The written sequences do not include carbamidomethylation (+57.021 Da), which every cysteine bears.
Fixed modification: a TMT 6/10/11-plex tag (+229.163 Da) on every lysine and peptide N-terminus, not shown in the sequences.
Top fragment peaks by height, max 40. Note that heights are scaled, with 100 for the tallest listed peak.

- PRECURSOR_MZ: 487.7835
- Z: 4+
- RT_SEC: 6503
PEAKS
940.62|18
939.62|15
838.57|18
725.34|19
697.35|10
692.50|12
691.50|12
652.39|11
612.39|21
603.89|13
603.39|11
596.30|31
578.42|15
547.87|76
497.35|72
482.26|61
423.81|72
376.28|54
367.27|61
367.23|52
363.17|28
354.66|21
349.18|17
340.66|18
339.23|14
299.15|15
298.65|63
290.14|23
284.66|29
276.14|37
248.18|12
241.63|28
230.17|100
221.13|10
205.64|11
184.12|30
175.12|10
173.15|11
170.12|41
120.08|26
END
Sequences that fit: {"HDNEETFLKK": "99%"}
Molecular formula: C79[13C]12H145N18[15N]3O25; Calculated mass: 1947.1034 Da; Matched intensity: 74%; Cleavages seen: 9 of 9; Protein match: Albumin (ALB, P02768); Residues: 152-161; Taxon: Homo sapiens
Labelled peaks:
ion	m/z
Imm-F	120.08
b1^2+	184.12
cleaved tag	230.17
b2^2+	241.63
b3-17^2+	290.14
b3^2+	298.65
a1	339.23
b4-17^2+	354.66
b4^2+	363.17
b1	367.23
y2^2+	367.27
y1	376.28
y3^2+	423.81
b2	482.26
y4^2+	497.35
y5^2+	547.87
b3	596.30
y6-18^2+	603.39
y6-18^2+ M+1	603.89
y6^2+	612.39
a4	697.35
b4	725.34

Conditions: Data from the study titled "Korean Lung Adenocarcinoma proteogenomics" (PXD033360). Source organism: Homo sapiens. The sample: material: lung tissue; clinical group: never-smoker lung adenocarcinoma without EGFR or ALK alteration; extract: tryptic peptides, high-pH reversed-phase fraction, global proteome; fraction: 14. Proteolysis: trypsin. Fragmentation: HCD; instrument: Q Exactive.